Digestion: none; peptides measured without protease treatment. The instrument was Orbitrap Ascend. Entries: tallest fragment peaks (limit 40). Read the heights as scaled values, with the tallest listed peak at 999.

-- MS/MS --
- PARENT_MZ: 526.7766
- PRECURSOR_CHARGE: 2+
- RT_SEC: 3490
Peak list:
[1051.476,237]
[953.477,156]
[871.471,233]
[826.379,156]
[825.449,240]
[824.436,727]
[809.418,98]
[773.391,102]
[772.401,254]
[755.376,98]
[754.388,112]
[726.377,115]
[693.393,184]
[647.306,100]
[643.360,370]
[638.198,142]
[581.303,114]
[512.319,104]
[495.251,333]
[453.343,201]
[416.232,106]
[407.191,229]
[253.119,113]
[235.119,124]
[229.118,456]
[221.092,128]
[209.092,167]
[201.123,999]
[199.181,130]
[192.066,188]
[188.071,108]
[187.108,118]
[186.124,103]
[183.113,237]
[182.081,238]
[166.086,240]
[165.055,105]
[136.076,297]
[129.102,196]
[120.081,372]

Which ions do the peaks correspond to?
182.08	y(1)
693.39	y(6)
824.44	y(7)
953.48	y(8)
229.12	b(2)
772.40	b(7)
871.47	b(8)
754.39	b(7)-H2O
755.38	b(7)-NH3
201.12	a(2)
186.12	int GK
416.23	int MGKV
136.08	immonium Y

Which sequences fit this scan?
- VEMGKVQVY: 0.99